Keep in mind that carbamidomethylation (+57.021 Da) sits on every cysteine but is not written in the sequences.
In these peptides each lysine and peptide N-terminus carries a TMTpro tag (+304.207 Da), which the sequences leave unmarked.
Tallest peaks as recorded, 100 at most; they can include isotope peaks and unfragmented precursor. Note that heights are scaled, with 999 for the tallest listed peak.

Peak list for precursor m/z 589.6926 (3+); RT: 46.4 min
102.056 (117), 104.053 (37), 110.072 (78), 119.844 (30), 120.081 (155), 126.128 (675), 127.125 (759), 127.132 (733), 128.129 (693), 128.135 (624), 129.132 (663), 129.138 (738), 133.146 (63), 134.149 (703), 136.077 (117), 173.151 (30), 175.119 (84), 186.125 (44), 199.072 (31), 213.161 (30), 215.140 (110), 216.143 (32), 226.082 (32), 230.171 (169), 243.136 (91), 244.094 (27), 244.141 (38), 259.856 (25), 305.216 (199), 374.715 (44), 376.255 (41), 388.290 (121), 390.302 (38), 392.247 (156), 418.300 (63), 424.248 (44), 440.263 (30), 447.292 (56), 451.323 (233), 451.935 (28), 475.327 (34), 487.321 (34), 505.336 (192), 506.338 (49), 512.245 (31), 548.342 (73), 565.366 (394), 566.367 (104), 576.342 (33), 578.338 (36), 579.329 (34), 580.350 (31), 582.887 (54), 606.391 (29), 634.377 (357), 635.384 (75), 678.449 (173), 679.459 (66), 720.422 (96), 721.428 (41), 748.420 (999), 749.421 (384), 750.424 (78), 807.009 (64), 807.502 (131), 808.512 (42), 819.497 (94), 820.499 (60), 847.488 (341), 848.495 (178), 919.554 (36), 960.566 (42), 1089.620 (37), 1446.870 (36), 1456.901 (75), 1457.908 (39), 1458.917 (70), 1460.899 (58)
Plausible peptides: {"SLENVLEINK": "99%"}
Modifications: only the fixed ones
Elemental formula: C66[13C]14H137N15[15N]4O24
Bonds covered: 9 of 9
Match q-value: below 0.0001
Organism: Mus musculus
Fragment matches: 451.323 [y1+] | 565.366 [y2+] | 678.449 [y3+] | 807.502 [y4+] | 392.247 [b1+] | 505.336 [b2+] | 634.377 [b3+] | 748.420 [b4+] | 847.488 [b5+] | 960.566 [b6+] | 1089.620 [b7+] | 548.342 [y2-NH3+] | 487.321 [b2-H2O+] | 606.391 [a3+] | 720.422 [a4+] | 819.497 [a5+] | 213.161 [VL internal] | 215.140 [LE-CO internal] | 226.082 [EN-H2O internal] | 243.136 [LE internal] | 244.094 [EN internal] | 102.056 [E immonium] | 305.216 [whole tag] | 126.128 [tag reporter] | 127.125 [tag reporter] | 127.132 [tag reporter] | 128.129 [tag reporter] | 128.135 [tag reporter] | 129.132 [tag reporter] | 129.138 [tag reporter] | 133.146 [tag reporter] | 134.149 [tag reporter] | 216.143 [LE-CO internal M+1] | 244.141 [LE internal M+1] | 506.338 [b2+ M+1] | 566.367 [y2+ M+1] | 635.384 [b3+ M+1] | 721.428 [a4+ M+1] | 749.421 [b4+ M+1] | 750.424 [b4+ M+2] | 808.512 [y4+ M+1] | 820.499 [a5+ M+1] | 848.495 [b5+ M+1]

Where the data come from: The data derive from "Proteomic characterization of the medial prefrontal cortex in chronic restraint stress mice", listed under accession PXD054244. Organism of origin: Mus musculus. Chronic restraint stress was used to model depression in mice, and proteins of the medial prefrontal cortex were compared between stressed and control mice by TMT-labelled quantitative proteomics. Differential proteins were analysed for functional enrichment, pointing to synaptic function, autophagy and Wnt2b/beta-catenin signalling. Sample conditions: material: medial prefrontal cortex. The digestion used trypsin. The mass spectrometer was Orbitrap Fusion Lumos.